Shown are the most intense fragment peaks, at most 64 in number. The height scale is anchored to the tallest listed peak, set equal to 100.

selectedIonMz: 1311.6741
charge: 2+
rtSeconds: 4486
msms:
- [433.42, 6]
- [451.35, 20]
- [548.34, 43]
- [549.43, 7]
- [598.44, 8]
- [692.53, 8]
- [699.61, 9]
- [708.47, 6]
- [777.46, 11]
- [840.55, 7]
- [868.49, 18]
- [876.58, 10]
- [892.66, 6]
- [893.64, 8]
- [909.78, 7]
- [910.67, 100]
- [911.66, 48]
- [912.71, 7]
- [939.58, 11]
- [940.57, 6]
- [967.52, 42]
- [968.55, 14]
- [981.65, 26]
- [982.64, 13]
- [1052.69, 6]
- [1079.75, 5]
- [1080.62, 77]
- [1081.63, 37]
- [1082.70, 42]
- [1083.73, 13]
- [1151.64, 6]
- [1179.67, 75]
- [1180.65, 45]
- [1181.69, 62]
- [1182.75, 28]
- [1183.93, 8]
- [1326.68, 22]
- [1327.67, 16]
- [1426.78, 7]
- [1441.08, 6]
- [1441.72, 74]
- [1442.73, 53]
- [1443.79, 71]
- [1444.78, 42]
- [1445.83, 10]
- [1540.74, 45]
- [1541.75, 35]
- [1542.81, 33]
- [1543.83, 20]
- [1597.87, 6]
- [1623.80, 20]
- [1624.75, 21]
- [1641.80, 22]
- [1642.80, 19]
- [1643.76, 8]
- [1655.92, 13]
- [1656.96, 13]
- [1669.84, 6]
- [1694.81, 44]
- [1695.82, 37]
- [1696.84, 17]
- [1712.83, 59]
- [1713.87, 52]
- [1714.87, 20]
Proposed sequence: [iTRAQ8plex]-GADC[Carbamidomethyl]C[Carbamidomethyl]VLVFDVTAPNTFK[iTRAQ8plex]
Reliability: near certain
Modified residues: an iTRAQ 8-plex tag on the N-terminus, carbamidomethylation on C4, carbamidomethylation on C5 and an iTRAQ 8-plex tag on K18
Molecular formula: C102[13C]14H184N28[15N]2O34S2
Precursor mass error: -4.1 ppm
Measured neutral mass: 2621.334 Da
Residues the ladder does not order: G1-D3, P14-N15
Annotation: y5 = 910.67 | b7 = 1080.62 | b8 = 1179.67 | b10 = 1441.72 | y10 = 1443.79 | y8 = 1181.69 | b13 = 1712.83 | b10+i = 1442.73 | b13+i = 1713.87 | y5+i = 911.66 | b8+i = 1180.65 | b11 = 1540.74 | b13-18 = 1694.81 | b3 = 548.34 | y10+i = 1444.78 | b6 = 967.52 | y7 = 1082.70 | b7+i = 1081.63 | b13-18+i = 1695.82 | b11+i = 1541.75 | y8+i = 1182.75 | y6 = 981.65 | b9 = 1326.68 | b12 = 1641.80 | b12-18+i = 1624.75 | b12-18 = 1623.80 | y1 = 451.35 | b12+i = 1642.80 | b5 = 868.49 | b9+i = 1327.67 | b6+i = 968.55 | y7+i = 1083.73 | y6+i = 982.64 | y12+i = 1656.96 | y12 = 1655.92 | a6 = 939.58 | y3 = 699.61 | y5-17 = 893.64 | y2 = 598.44 | y10-17 = 1426.78 | a5 = 840.55 | b3+i = 549.43 | y5-18 = 892.66 | b4 = 708.47 | a8 = 1151.64 | a7 = 1052.69

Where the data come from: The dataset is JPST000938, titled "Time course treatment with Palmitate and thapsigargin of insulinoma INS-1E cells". The biological source of the sample is Rattus rattus. Recorded for this sample: material: INS-1E insulinoma cells; strain: INS-1E. The digestion used trypsin. Setup: LTQ Orbitrap Velos, CID. Low-resolution MS/MS; allow 0.5 m/z on fragment masses.